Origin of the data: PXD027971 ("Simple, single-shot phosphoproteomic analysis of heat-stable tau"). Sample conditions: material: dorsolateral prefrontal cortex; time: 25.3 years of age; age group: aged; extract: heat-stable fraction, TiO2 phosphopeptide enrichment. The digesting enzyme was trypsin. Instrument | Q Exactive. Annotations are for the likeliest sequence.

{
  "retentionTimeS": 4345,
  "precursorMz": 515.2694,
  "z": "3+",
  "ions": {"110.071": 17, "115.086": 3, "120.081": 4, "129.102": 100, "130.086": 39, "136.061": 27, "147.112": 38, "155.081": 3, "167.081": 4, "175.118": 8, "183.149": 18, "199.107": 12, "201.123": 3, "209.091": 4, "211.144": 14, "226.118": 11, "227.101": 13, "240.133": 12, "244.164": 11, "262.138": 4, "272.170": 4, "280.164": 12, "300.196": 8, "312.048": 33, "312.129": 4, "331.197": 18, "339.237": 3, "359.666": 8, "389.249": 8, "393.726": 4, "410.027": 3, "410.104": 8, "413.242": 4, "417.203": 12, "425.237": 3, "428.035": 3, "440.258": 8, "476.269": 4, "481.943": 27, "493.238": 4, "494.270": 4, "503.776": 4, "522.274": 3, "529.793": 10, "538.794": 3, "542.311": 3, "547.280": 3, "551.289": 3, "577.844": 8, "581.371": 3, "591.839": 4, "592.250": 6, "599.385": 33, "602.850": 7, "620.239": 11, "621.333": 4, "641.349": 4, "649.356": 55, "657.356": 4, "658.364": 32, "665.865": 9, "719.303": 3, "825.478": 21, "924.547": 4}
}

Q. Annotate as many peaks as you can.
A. 129.102 = y1-H2O; 130.086 = y1-NH3; 147.112 = y1; 599.385 = y5; 825.478 = y7; 620.239 = b5; 410.104 = b3; 389.249 = y3; 300.196 = y5^2+; 592.250 = a5; 413.242 = y7^2+; 621.333 = b6-H3PO4; 924.547 = y8; 312.129 = b3-H3PO4; 339.237 = int PLK; 719.303 = b6

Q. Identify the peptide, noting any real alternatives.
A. NQS(ph)PIVPEPLKNK
Estimated probability: 99%
Also possible: none found